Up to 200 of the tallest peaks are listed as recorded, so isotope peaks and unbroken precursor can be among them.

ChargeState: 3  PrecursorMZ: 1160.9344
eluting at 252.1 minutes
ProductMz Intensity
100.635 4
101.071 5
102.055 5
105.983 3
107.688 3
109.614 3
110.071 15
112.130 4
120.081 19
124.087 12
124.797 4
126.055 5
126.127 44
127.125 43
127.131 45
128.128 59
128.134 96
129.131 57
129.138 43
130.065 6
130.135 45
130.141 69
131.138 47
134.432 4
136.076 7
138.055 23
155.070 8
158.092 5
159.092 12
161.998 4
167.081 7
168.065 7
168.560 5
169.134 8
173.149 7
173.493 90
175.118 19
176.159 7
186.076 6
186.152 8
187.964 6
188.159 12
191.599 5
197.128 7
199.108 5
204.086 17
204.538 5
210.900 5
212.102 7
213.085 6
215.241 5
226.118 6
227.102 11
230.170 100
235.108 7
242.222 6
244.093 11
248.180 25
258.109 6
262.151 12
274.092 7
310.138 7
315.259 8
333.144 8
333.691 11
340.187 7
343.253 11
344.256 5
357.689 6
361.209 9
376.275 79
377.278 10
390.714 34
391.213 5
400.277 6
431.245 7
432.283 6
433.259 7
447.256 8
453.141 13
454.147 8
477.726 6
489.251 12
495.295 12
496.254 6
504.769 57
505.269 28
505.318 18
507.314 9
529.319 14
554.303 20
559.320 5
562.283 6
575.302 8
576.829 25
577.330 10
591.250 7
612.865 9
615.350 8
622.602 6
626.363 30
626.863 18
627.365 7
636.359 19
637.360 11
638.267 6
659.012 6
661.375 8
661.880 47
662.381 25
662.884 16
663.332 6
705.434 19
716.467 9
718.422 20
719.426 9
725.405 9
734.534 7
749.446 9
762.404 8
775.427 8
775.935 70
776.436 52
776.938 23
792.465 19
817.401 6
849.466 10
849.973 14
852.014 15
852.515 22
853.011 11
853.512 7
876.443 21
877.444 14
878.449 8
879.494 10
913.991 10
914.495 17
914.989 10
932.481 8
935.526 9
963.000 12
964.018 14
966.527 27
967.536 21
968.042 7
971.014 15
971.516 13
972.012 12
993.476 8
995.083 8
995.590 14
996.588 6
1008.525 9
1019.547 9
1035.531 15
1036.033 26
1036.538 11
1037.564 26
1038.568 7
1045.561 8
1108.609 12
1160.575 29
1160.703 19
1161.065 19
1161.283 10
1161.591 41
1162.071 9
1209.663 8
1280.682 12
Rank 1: [TMT6plex]-EK[TMT6plex]LC[Carbamidomethyl]YVALDFENEMATAASSSSLEK[TMT6plex]
How sure: 99%
Modified residues: a TMT 6/10/11-plex tag on the N-terminus, a TMT 6/10/11-plex tag on K2, carbamidomethylation on C4 and a TMT 6/10/11-plex tag on K25
Theoretical neutral mass: 3479.7773 Da
Mass error: +1.2 ppm
Share of listed intensity explained: 54%
Bonds covered: 21 of 24
Neutral mass: 3479.781 Da
Residues the ladder does not order: E1-K2, L3-C4, S22-L23
Matched peaks:
102.055 → imm E
120.081 → imm F
126.127 → reporter ion
127.125 → reporter ion
127.131 → reporter ion
128.128 → reporter ion
128.134 → reporter ion
129.131 → reporter ion
129.138 → reporter ion
130.135 → reporter ion
130.141 → reporter ion
131.138 → reporter ion
136.076 → imm Y
230.170 → tag ion
376.275 → y1
377.278 → y1 isotope
431.245 → y6-H2O 2+
447.256 → int. YVAL
495.295 → b4 2+
505.318 → y2
576.829 → b5 2+
577.330 → b5 2+ isotope
626.363 → b6 2+
626.863 → b6 2+ isotope
627.365 → b6 2+ 2nd isotope
661.880 → b7 2+
662.381 → b7 2+ isotope
662.884 → b7 2+ 2nd isotope
705.434 → y4
716.467 → b2
718.422 → b8 2+
775.935 → b9 2+
776.436 → b9 2+ isotope
776.938 → b9 2+ 2nd isotope
792.465 → y5
849.466 → b10 2+
849.973 → b10 2+ isotope
879.494 → y6
913.991 → b11 2+
914.495 → b11 2+ isotope
914.989 → b11 2+ 2nd isotope
966.527 → y7
967.536 → y7 isotope
971.014 → b12 2+
971.516 → b12 2+ isotope
972.012 → b12 2+ 2nd isotope
1019.547 → y8-H2O
1035.531 → b13 2+
1036.033 → b13 2+ isotope
1036.538 → b13 2+ 2nd isotope
1037.564 → y8
1038.568 → y8 isotope
1108.609 → y9
1209.663 → y10
1280.682 → y11
Likely co-fragmented peptide: [TMT6plex]-NSMTVNWEEPEYDGGSPVTGYWLEMK[TMT6plex] [z=3] - y2 507.314, b3 562.283, y3 636.359, b4 663.332, y4 749.446, b5 762.404, b6 876.443, y5 935.526

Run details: Sample from Sus scrofa domesticus. Sample conditions: strain: Large White; material: myocardial tissue. Digestion was done with trypsin. How were the spectra acquired? On Orbitrap Fusion, using HCD.